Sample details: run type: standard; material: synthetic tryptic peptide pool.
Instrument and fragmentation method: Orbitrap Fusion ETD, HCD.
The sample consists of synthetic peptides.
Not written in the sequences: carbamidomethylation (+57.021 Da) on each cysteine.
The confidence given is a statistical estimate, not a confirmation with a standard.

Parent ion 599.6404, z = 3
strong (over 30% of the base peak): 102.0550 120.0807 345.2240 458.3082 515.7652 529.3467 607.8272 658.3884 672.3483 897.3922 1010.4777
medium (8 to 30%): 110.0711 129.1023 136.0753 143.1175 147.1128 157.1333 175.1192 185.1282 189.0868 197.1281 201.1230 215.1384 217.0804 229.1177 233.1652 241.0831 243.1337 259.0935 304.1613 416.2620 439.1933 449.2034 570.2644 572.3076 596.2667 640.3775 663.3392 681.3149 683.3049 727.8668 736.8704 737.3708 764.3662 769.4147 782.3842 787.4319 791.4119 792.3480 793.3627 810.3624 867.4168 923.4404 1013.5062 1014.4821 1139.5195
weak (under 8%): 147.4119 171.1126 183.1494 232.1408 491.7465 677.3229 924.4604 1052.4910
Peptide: SELEHSVDLEEALGRL
How sure: 0.99
PTMs: none
Chemical formula: C76H125N21O29
Calculated monoisotopic mass: 1795.8952 Da
Mass error: +2.3 ppm
Explained intensity: 60%
Backbone bonds with an ion: 9 of 15
Residues the ladder does not order: S1-E2, L3-H5, V7-D8, G14-L16
Matched peaks:
mz,ion
345.2240,y3
458.3082,y4
529.3467,y5
658.3884,y6
787.4319,y7
217.0804,b2
596.2667,b5
683.3049,b6
897.3922,b8
449.2034,b8(2+)
1010.4777,b9
1139.5195,b10
570.2644,b10(2+)
640.3775,y6-H2O
769.4147,y7-H2O
189.0868,a2
143.1175,int LG-CO
157.1333,int AL-CO
171.1126,int LG
185.1282,int AL
201.1230,int DL-CO
215.1384,int EL-CO
229.1177,int DL
241.0831,int EE-H2O
243.1337,int EL
259.0935,int EE
439.1933,int HSVD
102.0550,imm E
110.0711,imm H